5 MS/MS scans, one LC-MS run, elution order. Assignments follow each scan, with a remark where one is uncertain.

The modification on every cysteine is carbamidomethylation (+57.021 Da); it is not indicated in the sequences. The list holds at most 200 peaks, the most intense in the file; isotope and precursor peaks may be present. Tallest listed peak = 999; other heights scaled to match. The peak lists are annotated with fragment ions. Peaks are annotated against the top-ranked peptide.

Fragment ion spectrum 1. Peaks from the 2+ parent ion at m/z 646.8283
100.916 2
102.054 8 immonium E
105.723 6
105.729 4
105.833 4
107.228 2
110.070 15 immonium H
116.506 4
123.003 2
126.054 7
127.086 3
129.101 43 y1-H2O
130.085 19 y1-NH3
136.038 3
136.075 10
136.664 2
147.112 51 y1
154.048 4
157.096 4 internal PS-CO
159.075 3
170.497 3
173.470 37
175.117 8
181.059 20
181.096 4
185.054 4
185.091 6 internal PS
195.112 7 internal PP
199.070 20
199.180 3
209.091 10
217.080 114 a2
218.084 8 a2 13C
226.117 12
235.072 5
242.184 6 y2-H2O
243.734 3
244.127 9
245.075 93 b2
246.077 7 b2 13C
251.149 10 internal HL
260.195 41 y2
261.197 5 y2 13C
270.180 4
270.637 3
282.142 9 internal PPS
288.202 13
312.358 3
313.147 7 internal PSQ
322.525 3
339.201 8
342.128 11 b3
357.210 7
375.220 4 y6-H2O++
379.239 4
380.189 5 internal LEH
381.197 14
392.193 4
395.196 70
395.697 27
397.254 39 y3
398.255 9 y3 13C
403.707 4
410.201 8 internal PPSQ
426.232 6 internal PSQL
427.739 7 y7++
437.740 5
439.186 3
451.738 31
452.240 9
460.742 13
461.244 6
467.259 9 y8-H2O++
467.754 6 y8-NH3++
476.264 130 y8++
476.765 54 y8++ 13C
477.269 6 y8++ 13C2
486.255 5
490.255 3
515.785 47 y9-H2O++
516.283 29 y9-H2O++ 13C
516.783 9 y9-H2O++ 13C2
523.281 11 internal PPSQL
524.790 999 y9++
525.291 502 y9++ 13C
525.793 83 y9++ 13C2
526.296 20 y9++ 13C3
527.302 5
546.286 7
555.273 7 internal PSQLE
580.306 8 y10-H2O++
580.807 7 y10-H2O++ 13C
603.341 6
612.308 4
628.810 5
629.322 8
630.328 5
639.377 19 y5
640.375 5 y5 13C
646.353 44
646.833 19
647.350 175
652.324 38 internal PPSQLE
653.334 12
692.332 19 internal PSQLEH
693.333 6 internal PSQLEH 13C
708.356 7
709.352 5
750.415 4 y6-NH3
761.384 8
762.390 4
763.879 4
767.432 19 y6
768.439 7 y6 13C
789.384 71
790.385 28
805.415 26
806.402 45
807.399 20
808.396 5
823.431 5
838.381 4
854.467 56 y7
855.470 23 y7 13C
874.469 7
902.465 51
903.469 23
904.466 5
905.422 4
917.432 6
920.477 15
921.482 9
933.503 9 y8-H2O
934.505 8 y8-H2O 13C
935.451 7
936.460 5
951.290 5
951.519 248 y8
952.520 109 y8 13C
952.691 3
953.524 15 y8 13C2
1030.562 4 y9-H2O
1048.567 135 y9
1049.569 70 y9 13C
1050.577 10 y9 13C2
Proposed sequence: DEPPSQLEHLK
Conf.: 99%

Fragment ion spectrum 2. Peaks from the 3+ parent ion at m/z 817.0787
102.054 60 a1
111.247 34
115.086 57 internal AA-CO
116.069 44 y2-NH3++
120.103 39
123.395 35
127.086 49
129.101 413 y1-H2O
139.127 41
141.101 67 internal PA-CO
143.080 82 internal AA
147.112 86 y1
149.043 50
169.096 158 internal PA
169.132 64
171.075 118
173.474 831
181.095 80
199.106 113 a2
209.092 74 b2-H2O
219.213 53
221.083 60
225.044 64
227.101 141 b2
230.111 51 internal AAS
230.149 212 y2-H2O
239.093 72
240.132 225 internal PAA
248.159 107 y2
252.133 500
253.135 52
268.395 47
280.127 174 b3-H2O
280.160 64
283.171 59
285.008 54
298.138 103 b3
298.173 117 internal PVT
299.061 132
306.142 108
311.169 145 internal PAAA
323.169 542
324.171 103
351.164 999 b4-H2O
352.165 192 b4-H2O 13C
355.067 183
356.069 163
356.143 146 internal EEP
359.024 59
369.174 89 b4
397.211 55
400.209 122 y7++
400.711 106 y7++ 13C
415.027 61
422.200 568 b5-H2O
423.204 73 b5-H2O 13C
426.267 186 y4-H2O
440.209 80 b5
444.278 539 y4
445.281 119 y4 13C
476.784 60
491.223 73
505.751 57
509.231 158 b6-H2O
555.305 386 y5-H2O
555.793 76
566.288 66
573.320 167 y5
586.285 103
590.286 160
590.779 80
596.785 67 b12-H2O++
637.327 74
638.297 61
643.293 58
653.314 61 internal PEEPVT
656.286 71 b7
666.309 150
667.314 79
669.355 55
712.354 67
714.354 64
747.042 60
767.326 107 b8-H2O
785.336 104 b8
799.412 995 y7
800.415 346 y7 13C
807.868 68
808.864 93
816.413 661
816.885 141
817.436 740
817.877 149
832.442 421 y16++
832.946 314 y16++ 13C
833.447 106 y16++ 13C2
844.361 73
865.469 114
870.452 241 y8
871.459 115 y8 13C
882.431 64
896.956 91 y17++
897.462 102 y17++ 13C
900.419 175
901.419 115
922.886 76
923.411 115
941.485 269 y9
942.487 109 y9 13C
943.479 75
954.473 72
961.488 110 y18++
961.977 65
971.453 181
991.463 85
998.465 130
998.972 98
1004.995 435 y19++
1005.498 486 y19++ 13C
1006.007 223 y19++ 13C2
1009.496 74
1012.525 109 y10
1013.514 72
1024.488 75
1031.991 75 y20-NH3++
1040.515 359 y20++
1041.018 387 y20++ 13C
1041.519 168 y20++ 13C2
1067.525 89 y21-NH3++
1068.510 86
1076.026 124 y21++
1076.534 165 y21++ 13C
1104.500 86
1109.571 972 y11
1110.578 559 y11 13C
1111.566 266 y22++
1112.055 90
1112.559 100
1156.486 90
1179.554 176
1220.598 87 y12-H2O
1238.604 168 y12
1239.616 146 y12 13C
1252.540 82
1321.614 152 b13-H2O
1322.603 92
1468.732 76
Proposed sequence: EPAAASEEPVTKEPAAAPEEPVTK selected as M+1
Conf.: 99%

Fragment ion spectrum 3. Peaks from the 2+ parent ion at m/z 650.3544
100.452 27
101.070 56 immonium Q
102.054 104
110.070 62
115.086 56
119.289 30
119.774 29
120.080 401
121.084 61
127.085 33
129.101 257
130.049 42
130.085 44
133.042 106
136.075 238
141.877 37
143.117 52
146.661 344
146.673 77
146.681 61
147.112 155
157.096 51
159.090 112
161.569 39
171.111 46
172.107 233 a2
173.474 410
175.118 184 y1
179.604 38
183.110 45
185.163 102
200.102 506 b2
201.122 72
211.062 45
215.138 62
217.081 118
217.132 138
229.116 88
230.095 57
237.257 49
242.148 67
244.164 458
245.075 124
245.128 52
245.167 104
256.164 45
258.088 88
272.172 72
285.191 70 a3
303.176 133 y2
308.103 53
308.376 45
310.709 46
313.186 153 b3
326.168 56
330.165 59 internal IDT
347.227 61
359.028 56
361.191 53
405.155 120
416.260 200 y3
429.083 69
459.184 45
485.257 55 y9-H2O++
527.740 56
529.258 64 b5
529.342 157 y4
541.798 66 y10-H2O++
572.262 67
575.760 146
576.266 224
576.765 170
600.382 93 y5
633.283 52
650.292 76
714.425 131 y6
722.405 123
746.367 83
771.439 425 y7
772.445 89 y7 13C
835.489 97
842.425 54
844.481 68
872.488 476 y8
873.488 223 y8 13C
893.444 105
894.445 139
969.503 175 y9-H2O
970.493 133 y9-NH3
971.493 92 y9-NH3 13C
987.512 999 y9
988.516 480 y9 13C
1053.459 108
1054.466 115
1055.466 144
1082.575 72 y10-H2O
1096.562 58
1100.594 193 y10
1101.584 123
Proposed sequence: [Carbamyl]-GVIDTGNALIQR
Conf.: 85%

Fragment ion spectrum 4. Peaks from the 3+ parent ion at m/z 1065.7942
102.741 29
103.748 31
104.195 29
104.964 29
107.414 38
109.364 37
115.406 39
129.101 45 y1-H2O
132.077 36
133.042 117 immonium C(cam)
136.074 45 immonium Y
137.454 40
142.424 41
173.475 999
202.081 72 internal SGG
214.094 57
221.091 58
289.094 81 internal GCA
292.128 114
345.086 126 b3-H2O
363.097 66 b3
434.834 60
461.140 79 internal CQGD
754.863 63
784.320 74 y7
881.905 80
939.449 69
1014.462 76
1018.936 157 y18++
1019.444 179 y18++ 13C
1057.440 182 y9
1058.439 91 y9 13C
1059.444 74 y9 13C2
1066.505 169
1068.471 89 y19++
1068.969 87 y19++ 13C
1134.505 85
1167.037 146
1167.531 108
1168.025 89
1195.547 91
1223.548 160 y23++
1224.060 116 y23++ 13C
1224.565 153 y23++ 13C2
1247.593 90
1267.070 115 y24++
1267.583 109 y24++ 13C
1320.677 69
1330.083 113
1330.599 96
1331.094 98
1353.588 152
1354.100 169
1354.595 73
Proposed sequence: DSCQGDSGGPVVCN[Deamidated]GQLHGIVSWGYGCAEK
Conf.: 45%
Next best: DSCQGDSGGPVVCNGQ[Deamidated]LHGIVSWGYGCAEK (confidence 10%)
The peaks do not settle the modification site.

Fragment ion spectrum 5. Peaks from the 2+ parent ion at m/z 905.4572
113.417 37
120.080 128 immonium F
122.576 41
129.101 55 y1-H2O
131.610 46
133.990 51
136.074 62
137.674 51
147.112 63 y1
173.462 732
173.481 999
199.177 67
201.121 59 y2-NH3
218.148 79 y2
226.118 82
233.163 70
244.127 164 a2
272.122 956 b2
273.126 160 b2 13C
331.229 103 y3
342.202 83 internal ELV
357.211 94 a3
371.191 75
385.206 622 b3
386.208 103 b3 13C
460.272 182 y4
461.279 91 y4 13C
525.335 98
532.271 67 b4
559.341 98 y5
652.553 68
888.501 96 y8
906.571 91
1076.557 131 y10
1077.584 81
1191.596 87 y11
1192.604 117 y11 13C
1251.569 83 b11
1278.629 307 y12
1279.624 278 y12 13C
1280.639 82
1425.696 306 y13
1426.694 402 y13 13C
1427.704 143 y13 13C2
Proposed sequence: [Carbamyl]-DLIFSDSTSELVELAK
Conf.: 85%

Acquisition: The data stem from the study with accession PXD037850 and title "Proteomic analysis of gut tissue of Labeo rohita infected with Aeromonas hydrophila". Organism(s): Labeo rohita. The sample: material: intestine tissue; treatment: vehicle (PBS injection); time: 48 hours post infection. Enzyme: trypsin. Peptides were fragmented with HCD and the spectra were recorded on Orbitrap Fusion.